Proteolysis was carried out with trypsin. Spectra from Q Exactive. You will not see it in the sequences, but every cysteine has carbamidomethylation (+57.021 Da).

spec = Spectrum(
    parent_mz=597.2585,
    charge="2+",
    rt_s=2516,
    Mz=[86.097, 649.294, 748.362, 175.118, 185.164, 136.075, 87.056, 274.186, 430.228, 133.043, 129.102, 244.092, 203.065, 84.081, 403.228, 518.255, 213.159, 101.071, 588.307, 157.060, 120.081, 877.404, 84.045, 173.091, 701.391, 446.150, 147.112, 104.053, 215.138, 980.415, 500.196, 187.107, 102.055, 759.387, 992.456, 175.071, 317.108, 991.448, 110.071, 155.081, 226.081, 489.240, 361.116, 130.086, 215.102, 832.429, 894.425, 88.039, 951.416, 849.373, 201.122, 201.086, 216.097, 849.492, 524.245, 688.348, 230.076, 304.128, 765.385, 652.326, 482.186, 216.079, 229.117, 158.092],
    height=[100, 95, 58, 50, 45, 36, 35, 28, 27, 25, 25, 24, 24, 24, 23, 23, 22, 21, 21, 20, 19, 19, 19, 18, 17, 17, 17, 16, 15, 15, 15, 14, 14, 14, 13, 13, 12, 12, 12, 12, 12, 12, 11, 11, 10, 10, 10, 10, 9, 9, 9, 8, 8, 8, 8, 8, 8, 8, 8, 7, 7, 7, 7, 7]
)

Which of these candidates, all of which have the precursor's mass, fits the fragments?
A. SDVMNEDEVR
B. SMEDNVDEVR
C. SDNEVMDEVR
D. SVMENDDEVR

The peptide is SDNEVMDEVR (C). Per candidate, the matched b and y ions number 6 for A, 4 for B, 11 for C and 5 for D.

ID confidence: near certain, 99%
Peak annotations:
- E-H2O immonium, 84.045
- N immonium, 87.056
- D immonium, 88.039
- E immonium, 102.055
- M immonium, 104.053
- y1-NH3, 158.092
- a2, 175.071
- y1, 175.118
- b2, 203.065
- y2, 274.186
- b3, 317.108
- y3, 403.228
- b4, 446.150
- y4, 518.255
- y5, 649.294
- y6, 748.362
- y7, 877.404
- y8, 991.448
Probably co-isolated: AECMLVQADR (2+), giving b2 201.086, b3 361.116, y4 489.240, y5 588.307, y6 701.391, y7 832.429, y8 992.456